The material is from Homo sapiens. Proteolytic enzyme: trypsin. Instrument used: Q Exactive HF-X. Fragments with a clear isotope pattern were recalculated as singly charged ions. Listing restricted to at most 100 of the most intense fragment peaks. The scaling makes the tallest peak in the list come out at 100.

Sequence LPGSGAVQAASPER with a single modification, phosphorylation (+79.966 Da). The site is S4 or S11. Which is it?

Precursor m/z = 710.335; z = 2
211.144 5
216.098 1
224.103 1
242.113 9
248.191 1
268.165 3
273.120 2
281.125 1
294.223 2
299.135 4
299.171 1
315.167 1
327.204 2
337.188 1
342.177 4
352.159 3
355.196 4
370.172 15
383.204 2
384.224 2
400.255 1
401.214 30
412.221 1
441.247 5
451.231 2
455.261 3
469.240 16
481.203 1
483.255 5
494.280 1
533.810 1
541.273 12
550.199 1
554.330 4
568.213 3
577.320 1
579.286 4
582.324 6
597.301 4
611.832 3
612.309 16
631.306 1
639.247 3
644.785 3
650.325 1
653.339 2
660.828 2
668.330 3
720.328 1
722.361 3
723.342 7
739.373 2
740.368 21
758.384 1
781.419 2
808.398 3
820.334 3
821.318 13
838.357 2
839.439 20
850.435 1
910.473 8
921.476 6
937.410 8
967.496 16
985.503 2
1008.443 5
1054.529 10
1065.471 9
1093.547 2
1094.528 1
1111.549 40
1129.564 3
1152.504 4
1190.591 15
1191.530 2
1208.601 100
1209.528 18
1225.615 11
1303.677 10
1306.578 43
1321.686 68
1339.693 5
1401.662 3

The signal assigned to b7 at 582.324, y8 at 937.410 and y10 at 1065.471 is compatible with S11 and not with S4. With the modification at S11, the peptide reads LPGSGAVQAAS[Phospho]PER.

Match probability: 0.99
Interpreted peaks: 211.144 [b2], 216.098 [internal SGA], 224.103 [internal PGS-18], 242.113 [internal PGS], 268.165 [b3], 273.120 [internal GSGA], 299.135 [internal PGSG], 299.171 [internal AVQ], 315.167 [internal SGAV], 327.204 [a4], 337.188 [b4-18], 355.196 [b4], 370.172 [internal PGSGA], 383.204 [y3-18], 384.224 [a5], 401.214 [y3], 412.221 [b5], 455.261 [a6], 469.240 [internal PGSGAV], 483.255 [b6], 541.273 [y5-98], 550.199 [y4-18], 554.330 [a7], 568.213 [y4], 582.324 [b7], 612.309 [y6-98], 639.247 [y5], 644.785 [y13-18(2+)], 740.368 [y7-98], 781.419 [b9], 820.334 [y7-18], 821.318 [y7-17], 839.439 [y8-98], 910.473 [y9-98], 921.476 [b11-98], 937.410 [y8], 967.496 [y10-98], 1008.443 [y9], 1054.529 [y11-98], 1065.471 [y10], 1111.549 [y12-98], 1152.504 [y11], 1191.530 [y12-18], 1208.601 [y13-98], 1209.528 [y12], 1306.578 [y13]